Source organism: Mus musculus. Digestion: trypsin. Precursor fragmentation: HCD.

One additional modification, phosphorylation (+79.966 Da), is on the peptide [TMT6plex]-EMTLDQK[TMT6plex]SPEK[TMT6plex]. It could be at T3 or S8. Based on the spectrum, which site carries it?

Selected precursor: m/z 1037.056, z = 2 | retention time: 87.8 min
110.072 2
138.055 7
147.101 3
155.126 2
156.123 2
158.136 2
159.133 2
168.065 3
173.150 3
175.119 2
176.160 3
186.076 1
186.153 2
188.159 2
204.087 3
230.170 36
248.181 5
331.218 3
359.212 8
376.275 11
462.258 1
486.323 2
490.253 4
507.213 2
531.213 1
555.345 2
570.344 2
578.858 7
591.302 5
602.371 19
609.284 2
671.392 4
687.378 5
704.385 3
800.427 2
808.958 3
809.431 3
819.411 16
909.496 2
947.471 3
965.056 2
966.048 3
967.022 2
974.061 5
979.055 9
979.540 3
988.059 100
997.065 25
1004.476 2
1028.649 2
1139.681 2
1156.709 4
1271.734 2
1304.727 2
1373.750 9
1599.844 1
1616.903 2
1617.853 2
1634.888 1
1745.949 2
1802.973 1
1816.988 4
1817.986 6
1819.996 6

The modification must be on S8, not on T3, to fit b3 at 591.302, b4 at 704.385 and b5 at 819.411. Site = S8; peptide = [TMT6plex]-EMTLDQK[TMT6plex]S[Phospho]PEK[TMT6plex].

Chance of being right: 0.99
Identified fragments:
988.059: parent-98^2+
230.170: intact tag
602.371: y3
819.411: b5
376.275: y1
1373.750: b8-98
359.212: b1
578.858: y6-98^2+
687.378: b8-98^2+
591.302: b3
490.253: b2
671.392: y4-98
1156.709: y6-98
808.958: y10-98^2+
331.218: a1
704.385: b4
947.471: b6
1271.734: y7-98
1028.649: y5-98
1304.727: b7
800.427: b10-98^2+
1616.903: y10-98
486.323: internal QK[TMT6plex]
1599.844: b10-98
462.258: a2